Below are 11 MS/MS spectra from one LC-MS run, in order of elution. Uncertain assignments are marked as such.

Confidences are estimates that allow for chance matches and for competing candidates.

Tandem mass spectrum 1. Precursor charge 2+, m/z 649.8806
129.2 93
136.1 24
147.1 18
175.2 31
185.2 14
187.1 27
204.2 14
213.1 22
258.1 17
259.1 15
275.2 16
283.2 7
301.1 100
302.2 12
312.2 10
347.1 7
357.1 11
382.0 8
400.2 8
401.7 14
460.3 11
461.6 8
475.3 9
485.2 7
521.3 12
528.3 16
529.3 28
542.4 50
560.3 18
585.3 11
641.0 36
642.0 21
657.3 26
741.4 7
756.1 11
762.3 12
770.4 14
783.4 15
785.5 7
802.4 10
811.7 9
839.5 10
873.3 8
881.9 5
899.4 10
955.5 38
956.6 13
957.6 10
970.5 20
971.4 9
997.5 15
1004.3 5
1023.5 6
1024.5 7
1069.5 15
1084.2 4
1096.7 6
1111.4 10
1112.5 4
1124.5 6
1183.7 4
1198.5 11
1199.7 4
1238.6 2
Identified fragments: none
Suggested sequence: unknown

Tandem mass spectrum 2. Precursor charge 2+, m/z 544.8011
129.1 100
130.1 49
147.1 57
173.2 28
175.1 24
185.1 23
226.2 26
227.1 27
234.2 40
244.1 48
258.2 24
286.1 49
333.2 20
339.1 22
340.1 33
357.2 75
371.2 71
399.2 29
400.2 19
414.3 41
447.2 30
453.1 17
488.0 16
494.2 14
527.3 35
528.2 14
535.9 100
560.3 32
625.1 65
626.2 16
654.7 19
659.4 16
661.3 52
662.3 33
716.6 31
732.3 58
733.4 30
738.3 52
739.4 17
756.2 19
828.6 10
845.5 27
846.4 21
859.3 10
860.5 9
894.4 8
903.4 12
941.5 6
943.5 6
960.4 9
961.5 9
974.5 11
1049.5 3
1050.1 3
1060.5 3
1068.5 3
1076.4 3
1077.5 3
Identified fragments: y1+ +K = 147.1, y2+ +S = 234.2, y3+ +V = 333.2, y4+ +N = 447.2, y5+ +L = 560.3, y6+ +T = 661.3, y7+ +A = 732.3, y8+ +L = 845.5, y9+ +D = 960.4, b2+ +QD = 244.1, b3+ +L = 357.2, y1-H2O+ = 129.1, y8-NH3+ = 828.6, y9-NH3+ = 943.5, b2-H2O+ = 226.2, b2-NH3+ = 227.1, b3-H2O+ = 339.1, b3-NH3+ = 340.1, p-H2O++ = 535.9, y7+ isotope = 733.4
Suggested sequence: QDLATLNVSK
Posterior probability: 0.99
Alternative assignments: n/a
Modified residues: none
Precursor mass error: +0.3 ppm
Backbone bonds with an ion: 9 of 9
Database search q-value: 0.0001

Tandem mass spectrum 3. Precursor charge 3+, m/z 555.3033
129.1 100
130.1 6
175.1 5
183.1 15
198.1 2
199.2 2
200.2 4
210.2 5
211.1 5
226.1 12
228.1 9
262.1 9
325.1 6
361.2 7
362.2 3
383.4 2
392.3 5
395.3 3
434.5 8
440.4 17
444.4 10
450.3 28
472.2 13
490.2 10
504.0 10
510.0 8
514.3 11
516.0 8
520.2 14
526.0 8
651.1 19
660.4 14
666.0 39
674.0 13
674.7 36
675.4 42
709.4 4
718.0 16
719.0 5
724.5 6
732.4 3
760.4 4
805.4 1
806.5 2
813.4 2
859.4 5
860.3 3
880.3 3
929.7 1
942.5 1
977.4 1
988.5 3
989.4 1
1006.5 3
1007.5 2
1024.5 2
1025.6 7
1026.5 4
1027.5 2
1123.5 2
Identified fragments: none
Suggested sequence: unknown

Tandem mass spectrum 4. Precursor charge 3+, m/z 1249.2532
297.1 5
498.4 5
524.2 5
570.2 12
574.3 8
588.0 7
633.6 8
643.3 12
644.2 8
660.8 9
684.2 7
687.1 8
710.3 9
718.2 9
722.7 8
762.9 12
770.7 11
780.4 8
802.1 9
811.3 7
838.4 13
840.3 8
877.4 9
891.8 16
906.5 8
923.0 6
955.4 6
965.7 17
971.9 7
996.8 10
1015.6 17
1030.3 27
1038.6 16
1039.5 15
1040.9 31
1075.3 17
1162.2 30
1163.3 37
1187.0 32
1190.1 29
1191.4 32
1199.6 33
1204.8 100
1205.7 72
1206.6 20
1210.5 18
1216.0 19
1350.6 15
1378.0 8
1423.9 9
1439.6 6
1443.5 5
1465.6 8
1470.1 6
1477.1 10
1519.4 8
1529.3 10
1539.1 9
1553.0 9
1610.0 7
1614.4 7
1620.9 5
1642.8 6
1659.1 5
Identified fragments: y12++ = 780.4, y15++ +VDA = 923.0, y19++ = 1162.2, b12+ = 1423.9, b21++ = 1191.4
Suggested sequence: YIGIFNQNRMEGEGEYVDAHGLQWRGMFHYK
Posterior probability: 0.35
Alternative assignments: n/a

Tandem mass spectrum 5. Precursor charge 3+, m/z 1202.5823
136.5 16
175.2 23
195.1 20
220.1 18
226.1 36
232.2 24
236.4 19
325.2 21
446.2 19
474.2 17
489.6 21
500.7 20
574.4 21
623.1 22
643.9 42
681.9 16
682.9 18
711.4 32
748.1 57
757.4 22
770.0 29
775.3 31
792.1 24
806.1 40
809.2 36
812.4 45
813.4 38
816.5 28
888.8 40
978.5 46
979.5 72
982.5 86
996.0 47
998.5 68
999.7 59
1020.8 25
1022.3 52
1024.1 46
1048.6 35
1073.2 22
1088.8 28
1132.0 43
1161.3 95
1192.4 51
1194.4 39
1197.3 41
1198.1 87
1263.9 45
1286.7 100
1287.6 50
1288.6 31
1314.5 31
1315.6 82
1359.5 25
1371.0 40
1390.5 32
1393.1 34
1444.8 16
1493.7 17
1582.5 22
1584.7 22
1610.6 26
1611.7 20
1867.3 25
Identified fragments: y1+ +R = 175.2, y2+ +G = 232.2, y4+ +DV = 446.2, y5+ +K = 574.4, y6+ +H = 711.4, y7+ +T = 812.4, y9+ +GI = 982.5, y18++ = 998.5, y24++ = 1314.5, b9+ = 978.5, b9++ = 489.6, b12+ +PPN = 1286.7, b12++ = 643.9, b15+ +PQV = 1610.6, b15++ = 806.1, b14-H2O+ = 1493.7, b12+ isotope = 1287.6, b15+ isotope = 1611.7
Suggested sequence: YVGGSDRDQPPNPQVPASQCNQWVGITHKDVGR
Posterior probability: 0.90
Alternative assignments: n/a
Modified residues: none
Precursor mass error: +0.6 ppm
Backbone bonds with an ion: 10 of 32
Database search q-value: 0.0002

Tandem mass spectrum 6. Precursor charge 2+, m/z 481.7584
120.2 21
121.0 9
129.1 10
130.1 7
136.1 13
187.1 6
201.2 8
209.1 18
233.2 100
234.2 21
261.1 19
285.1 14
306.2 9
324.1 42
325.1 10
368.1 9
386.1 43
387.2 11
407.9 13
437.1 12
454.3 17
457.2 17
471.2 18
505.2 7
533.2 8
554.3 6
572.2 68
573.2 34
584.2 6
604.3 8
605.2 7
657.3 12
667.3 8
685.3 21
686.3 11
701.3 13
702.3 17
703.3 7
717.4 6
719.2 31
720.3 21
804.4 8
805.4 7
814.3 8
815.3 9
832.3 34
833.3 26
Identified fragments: none
Suggested sequence: not identified

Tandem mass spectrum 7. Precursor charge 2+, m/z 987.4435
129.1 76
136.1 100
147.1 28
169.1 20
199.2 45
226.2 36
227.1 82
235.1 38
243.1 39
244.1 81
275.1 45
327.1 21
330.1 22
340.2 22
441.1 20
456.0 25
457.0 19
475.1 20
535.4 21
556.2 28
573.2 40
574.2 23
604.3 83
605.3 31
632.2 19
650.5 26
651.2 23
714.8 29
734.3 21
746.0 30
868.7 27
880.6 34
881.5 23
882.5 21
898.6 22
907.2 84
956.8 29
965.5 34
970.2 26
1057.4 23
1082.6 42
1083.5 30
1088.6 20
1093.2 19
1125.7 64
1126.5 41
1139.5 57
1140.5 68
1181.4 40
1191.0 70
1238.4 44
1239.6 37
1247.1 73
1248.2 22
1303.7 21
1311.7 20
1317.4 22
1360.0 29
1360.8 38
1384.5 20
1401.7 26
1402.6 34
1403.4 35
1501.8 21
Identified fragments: y1+ +K = 147.1, y5+ = 604.3, y7+ +FE = 880.6, y9+ +SD = 1082.6, y10+ +G = 1139.5, y11+ +V = 1238.4, y12+ +Y = 1401.7, b2+ +NE = 244.1, b5+ +TEV = 573.2, y1-H2O+ = 129.1, b2-NH3+ = 227.1, b3-H2O+ = 327.1, b4-H2O+ = 456.0, b5-NH3+ = 556.2, immonium Y = 136.1, y5+ isotope = 605.3, y7+ isotope = 881.5, y9+ isotope = 1083.5
Suggested sequence: NETEVYVGSDFEPWSSK
Posterior probability: 0.99
Alternative assignments: n/a
Modified residues: none
Precursor mass error: +1.7 ppm
Backbone bonds with an ion: 8 of 16
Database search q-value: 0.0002

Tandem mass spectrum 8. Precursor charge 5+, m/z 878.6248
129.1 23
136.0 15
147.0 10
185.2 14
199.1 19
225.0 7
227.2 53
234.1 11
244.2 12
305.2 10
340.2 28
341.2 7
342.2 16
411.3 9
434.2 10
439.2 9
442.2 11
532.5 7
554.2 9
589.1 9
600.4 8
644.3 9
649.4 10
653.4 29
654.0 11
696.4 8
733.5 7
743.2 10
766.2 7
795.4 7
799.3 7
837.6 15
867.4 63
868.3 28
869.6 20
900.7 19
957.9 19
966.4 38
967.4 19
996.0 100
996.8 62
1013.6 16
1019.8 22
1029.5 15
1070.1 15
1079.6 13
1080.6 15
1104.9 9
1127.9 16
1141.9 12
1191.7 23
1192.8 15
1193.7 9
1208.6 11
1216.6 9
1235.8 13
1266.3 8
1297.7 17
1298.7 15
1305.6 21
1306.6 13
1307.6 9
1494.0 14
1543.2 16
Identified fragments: y1+ +K = 147.0, y2+ +S = 234.1, y3+ +A = 305.2, y4+ +E = 434.2, y6+ +FD = 696.4, y8+ +GN = 867.4, y9+ +V = 966.4, y10+ +L = 1079.6, y11+ +E = 1208.6, y12+ +P = 1305.6, y12++ = 653.4, b2+ +LA = 185.2, b4+ +EQ = 442.2, b5+ +F = 589.1, b11+ = 1297.7, b11++ = 649.4, b21++ = 1191.7, b26+++ = 996.0, y1-H2O+ = 129.1, y8+ isotope = 868.3, y9+ isotope = 967.4, b11+ isotope = 1298.7, y12+ isotope = 1306.6
Suggested sequence: LAEQFPRQVLDSKASKPEDIEEEDDDVPELVGNFDEASK
Posterior probability: 0.99
Alternative assignments: n/a
Modified residues: none
Precursor mass error: +1.3 ppm
Backbone bonds with an ion: 16 of 38
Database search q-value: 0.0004

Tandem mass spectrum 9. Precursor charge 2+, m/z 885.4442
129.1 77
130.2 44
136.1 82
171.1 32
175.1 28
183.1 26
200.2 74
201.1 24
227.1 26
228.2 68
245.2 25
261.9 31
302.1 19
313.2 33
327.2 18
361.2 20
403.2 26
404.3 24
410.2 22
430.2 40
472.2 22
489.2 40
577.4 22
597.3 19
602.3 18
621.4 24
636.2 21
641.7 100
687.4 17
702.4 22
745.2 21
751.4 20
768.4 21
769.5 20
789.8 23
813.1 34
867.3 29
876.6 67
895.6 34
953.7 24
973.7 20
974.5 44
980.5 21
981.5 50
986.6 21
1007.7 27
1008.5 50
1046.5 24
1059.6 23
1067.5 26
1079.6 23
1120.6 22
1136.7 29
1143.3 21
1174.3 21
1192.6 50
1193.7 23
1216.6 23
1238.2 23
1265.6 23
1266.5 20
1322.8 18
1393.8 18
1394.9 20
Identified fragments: none
Suggested sequence: no confident match

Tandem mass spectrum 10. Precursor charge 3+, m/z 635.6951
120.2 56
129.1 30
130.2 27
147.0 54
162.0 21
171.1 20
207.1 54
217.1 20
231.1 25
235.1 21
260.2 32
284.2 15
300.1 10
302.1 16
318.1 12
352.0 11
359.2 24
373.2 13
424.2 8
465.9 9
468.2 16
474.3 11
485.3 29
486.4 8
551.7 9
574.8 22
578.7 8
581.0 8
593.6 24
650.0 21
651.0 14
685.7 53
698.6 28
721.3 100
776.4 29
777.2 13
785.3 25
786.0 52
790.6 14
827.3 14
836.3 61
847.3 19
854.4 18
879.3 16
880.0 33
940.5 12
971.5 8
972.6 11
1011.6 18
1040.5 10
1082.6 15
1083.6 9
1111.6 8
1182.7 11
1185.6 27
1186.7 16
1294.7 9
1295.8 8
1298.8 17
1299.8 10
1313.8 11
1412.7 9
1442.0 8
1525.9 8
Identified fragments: y1+ +K = 147.0, y12+++ = 474.3, b4+ = 485.3, b5++ +N = 300.1, b10+ = 1185.6, b10++ = 593.6, b11+ +I = 1298.8, b11++ = 650.0, b12++ +P = 698.6, b15++ +ESF = 880.0, y1-H2O+ = 129.1, b4-NH3+ = 468.2, b9-NH3+ = 1111.6, immonium F = 120.2, b4+ isotope = 486.4, b10+ isotope = 1186.7, b11+ isotope = 1299.8
Suggested sequence: TIRNNLRFIGIPESFK
Posterior probability: 0.90
Alternative assignments: n/a
Modified residues: none
Precursor mass error: +0.1 ppm
Backbone bonds with an ion: 6 of 15
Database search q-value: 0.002

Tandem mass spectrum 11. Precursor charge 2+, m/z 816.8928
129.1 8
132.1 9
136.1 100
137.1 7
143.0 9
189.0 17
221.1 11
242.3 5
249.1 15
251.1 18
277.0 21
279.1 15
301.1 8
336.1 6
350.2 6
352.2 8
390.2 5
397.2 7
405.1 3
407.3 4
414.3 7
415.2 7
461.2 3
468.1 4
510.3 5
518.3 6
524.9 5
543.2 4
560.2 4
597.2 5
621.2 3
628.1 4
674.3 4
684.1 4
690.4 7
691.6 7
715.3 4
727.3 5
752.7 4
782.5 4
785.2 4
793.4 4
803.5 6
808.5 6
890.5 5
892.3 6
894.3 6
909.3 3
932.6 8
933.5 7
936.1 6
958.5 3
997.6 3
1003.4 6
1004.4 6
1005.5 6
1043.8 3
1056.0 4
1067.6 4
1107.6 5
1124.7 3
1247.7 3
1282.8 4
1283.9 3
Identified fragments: y1+ +L = 132.1, y2+ +G = 189.0, y3+ +Y = 352.2, b2+ +LY = 277.0, b3+ +I = 390.2, b4+ +Q = 518.3, b6+ +GD = 690.4, b7+ +L = 803.5, b8+ +E = 932.6, b9+ +A = 1003.4, a2+ = 249.1, immonium Y = 136.1
Suggested sequence: LYIQGDLEAYDYGL
Posterior probability: 0.99
Alternative assignments: n/a
Modified residues: none
Precursor mass error: -0.5 ppm
Backbone bonds with an ion: 10 of 13
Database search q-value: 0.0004

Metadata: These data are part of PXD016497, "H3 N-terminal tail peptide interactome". Species: Xenopus laevis. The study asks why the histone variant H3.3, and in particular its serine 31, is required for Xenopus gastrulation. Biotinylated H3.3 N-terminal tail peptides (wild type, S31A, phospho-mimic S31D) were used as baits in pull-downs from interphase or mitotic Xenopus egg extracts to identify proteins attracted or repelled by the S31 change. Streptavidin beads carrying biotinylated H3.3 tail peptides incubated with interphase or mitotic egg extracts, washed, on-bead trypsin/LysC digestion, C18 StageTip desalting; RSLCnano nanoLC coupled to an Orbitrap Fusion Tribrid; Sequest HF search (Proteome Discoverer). Conditions of this sample: material: egg extract; extract: biotinylated H3.3 N-terminal tail peptide pull-down, streptavidin beads. The protease used was trypsin. The experiment used HCD for fragmentation. Fragment tolerance: 0.5 m/z.